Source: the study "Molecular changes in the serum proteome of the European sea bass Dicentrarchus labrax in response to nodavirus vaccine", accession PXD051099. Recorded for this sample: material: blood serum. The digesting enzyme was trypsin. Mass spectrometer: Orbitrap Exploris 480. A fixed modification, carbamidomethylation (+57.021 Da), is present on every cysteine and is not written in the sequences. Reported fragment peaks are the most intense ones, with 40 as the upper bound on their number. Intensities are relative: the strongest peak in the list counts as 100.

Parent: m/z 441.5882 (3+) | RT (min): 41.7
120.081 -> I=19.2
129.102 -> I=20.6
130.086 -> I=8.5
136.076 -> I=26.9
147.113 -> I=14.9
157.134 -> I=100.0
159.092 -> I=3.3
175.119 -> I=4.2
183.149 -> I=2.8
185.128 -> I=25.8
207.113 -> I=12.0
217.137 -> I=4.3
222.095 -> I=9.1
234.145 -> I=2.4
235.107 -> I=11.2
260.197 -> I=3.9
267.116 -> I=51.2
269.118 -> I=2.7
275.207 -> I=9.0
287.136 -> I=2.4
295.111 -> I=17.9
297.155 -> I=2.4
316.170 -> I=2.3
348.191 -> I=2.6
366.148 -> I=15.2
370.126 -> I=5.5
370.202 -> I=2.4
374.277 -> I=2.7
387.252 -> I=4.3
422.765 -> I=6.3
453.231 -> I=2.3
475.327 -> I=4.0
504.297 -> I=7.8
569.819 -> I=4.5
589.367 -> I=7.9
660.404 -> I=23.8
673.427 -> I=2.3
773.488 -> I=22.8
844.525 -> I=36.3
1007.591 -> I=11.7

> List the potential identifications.
AIMYALANTVKK (near certain)

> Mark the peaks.
129.102 is y1-H2O | 130.086 is y1-NH3 | 136.076 is imm Y | 147.113 is y1 | 157.134 is a2 | 185.128 is b2 | 207.113 is int YA-CO | 235.107 is int YA | 267.116 is int MY-CO | 275.207 is y2 | 287.136 is int ANT | 295.111 is int MY | 316.170 is b3 | 348.191 is int YAL | 366.148 is int MYA | 374.277 is y3 | 387.252 is y7 2+ | 422.765 is y8 2+ | 475.327 is y4 | 504.297 is y9 2+ | 569.819 is y10 2+ | 589.367 is y5 | 660.404 is y6 | 773.488 is y7 | 844.525 is y8 | 1007.591 is y9

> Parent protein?
Apolipoprotein Ba (apoba, A0A8C4DSJ0), residues 426 to 437.

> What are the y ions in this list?
y1, y2, y3, y4, y5, y6, y7, y8, y9 and y10.

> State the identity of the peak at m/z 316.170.
You are looking at b3 at m/z 316.170, which corresponds to the first 3 residues (AIM), charge 1+.

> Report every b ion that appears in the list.
b2 and b3.